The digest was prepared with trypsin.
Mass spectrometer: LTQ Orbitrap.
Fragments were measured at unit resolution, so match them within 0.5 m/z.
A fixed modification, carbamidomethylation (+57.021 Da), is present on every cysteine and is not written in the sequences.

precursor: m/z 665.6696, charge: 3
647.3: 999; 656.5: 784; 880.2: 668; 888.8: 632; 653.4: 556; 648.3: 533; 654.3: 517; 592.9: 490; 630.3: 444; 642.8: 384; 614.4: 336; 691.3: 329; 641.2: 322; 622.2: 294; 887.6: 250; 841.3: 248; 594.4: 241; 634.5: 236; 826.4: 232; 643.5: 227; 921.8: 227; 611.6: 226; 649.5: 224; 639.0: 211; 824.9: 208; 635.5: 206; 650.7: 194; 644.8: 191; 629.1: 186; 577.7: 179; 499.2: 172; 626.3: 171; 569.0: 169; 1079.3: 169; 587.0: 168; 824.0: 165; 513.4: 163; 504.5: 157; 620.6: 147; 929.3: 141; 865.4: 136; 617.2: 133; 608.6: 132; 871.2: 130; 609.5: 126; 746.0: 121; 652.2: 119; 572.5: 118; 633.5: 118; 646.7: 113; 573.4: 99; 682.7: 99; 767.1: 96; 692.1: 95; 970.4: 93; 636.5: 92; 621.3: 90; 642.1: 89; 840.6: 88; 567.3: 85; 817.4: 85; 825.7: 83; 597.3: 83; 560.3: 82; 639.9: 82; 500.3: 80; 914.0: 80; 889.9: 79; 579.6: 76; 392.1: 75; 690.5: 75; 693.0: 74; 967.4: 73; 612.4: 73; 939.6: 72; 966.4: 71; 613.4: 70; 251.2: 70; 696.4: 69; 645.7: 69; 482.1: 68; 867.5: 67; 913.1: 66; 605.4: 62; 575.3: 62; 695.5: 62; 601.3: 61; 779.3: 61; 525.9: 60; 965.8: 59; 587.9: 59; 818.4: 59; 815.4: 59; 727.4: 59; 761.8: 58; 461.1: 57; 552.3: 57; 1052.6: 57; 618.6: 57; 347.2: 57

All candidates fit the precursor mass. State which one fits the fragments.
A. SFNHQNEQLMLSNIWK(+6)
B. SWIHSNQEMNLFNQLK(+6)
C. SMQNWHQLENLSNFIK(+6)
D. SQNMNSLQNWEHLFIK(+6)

C: SMQNWHQLENLSNFIK(+6). The counts of b and y ions that match are 6 for A, 6 for B, 15 for C and 5 for D.

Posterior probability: 0.99
Fragment matches:
347.2 → b3
461.1 → b4
513.4 → b8++
597.3 → y5-NH3 or y10-H2O++
614.4 → y5
647.3 → b5
648.3 → b5 isotope
691.3 → b11++
727.4 → y6
824.9 → y13++
865.4 → b14++
888.8 → y14++
970.4 → y8